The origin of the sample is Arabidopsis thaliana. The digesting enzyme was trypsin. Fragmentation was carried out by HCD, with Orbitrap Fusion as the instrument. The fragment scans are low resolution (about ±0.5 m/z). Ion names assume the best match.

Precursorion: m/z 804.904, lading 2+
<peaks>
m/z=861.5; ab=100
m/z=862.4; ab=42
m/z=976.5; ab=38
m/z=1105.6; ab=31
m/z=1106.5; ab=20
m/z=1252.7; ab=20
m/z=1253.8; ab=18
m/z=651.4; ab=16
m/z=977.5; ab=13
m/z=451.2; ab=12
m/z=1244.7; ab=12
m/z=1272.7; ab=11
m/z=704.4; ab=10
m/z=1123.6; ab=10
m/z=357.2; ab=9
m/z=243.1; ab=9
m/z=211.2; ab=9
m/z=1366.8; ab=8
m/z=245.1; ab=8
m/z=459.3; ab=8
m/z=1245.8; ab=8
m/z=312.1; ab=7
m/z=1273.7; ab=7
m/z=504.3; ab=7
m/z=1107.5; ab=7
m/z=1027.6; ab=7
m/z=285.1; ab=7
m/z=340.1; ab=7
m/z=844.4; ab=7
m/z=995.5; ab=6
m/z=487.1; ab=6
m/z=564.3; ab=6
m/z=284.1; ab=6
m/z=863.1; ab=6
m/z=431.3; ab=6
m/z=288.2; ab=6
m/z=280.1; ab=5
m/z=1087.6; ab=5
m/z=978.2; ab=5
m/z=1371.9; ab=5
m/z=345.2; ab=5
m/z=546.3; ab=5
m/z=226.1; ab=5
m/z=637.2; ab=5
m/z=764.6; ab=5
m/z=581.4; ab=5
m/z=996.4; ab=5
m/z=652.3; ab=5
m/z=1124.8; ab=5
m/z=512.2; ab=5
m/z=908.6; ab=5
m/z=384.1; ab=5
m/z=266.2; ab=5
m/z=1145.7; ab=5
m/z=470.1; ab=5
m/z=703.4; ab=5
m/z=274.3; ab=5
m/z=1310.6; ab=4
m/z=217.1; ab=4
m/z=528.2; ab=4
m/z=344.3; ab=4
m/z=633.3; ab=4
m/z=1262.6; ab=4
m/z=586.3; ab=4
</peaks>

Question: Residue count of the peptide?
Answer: Residue count: 14.

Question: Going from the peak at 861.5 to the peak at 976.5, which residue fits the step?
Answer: A gap of 115.0 fits aspartate (D), residue mass 115.0.

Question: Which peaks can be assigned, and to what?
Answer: {"y2": 288.2, "y3": 451.2, "y4": 564.3, "y5": 651.4, "y6": 764.6, "y7": 861.5, "y7(2+)": 431.3, "y8": 976.5, "y9": 1105.6, "y10": 1252.7, "y11": 1366.8, "b3": 243.1, "b4": 357.2, "b5": 504.3, "b6": 633.3, "y4-H2O": 546.3, "y7-NH3": 844.4, "y9-H2O": 1087.6, "b3-NH3": 226.1, "b4-NH3": 340.1, "b10-H2O": 1027.6, "y5 isotope": 652.3, "y7 isotope": 862.4, "y8 isotope": 977.5, "y9 isotope": 1106.5, "y10 isotope": 1253.8}

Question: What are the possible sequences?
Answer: NAGNFEDPLSLYLR (0.99)

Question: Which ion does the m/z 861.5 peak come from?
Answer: The identity of the m/z 861.5 peak is y7: the last 7 residues (PLSLYLR), charge 1+.

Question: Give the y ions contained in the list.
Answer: y2, y3, y4, y5, y6, y7, y8, y9, y10 and y11.

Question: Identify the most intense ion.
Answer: m/z 861.5 is labelled y7, which refers to the last 7 residues (PLSLYLR), charge 1+.